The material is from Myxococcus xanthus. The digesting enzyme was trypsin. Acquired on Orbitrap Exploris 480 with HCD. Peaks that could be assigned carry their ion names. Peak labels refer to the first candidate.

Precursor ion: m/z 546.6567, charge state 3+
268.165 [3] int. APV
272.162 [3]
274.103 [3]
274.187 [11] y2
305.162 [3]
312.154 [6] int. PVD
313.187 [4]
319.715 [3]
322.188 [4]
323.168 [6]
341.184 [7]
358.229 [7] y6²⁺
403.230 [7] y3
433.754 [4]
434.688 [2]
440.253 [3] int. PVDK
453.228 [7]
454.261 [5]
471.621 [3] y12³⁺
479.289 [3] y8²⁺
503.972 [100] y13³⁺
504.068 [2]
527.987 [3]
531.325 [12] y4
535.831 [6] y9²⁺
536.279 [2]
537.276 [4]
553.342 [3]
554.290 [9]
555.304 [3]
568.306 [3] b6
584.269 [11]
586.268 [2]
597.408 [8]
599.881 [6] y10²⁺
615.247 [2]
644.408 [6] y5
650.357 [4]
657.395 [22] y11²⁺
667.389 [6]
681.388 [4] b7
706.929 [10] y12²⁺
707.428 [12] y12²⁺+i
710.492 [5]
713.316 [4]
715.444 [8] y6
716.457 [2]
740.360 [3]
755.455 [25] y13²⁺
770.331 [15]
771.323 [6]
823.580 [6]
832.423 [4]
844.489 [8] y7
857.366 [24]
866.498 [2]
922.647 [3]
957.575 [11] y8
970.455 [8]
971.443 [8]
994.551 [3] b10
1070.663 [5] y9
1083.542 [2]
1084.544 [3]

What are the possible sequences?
{"GAPVDKIIEAIKEVR": "99%"}
Probable co-eluting peptide: VNPGSVILSGEMMFR/3 at m/z 546.28, with y2 322.19, y3 453.23, b6 554.29, y4 584.27, y5 713.32, y6 770.33, y7 857.37